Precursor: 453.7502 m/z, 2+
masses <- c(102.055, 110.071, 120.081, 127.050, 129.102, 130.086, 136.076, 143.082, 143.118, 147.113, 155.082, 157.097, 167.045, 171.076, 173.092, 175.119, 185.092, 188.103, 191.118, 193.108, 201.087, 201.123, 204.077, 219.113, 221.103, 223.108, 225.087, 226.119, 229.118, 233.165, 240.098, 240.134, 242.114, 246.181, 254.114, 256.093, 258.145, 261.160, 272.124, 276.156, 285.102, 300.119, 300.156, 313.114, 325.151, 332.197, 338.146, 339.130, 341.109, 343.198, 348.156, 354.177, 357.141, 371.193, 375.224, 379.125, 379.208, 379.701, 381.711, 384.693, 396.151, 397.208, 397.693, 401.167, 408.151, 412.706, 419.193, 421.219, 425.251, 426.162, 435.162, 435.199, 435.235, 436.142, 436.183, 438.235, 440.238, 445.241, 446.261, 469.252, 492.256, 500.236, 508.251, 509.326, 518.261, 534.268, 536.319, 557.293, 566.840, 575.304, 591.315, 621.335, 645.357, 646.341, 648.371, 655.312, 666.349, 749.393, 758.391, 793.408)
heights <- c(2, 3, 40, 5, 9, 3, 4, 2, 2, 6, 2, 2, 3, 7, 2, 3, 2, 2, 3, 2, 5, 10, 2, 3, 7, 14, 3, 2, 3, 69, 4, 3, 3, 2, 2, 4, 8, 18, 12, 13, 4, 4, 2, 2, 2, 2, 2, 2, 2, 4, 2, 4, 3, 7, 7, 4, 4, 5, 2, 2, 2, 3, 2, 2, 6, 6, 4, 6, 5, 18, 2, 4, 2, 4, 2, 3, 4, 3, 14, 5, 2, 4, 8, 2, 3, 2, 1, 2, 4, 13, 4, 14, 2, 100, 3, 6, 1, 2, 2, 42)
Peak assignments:
147.113,y1
276.156,y2
375.224,y3
446.261,y4
575.304,y5
646.341,y6
793.408,y7
397.208,y7 2+
261.160,b2
332.197,b3
129.102,y1-H2O
130.086,y1-NH3
258.145,y2-H2O
557.293,y5-H2O
233.165,a2
445.241,precursor-NH3 2+
173.092,int. AE-CO
191.118,int. FA-CO
201.087,int. AE
201.123,int. VQ[+0.9840]-CO
219.113,int. FA
229.118,int. VQ[+0.9840]
254.114,int. AEA-H2O
272.124,int. AEA
300.156,int. EAV
348.156,int. FAE
371.193,int. AEAV
419.193,int. FAEA
102.055,E immonium
120.081,F immonium
Candidate: LFAEAVQ[+0.9840]K (0.99)
Molecular formula: C42H67N9O13 | Theoretical neutral mass: 905.4858 Da | Precursor mass error: +0.0 ppm | Intensity explained: 61% | Bonds covered: 7 of 7 | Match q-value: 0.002 | Protein: Carbamoyl-phosphate synthase [ammonia], mitochondrial (CPS1, P31327) | Protein's organism: Homo sapiens | Observed mass: 905.486 Da | Order taken from the database: none

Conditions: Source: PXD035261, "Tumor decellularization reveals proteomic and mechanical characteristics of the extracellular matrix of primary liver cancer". The sample under study is from Homo sapiens. Cleaved with trypsin. Tandem mass spectra were obtained on Orbitrap Fusion Lumos by means of HCD fragmentation.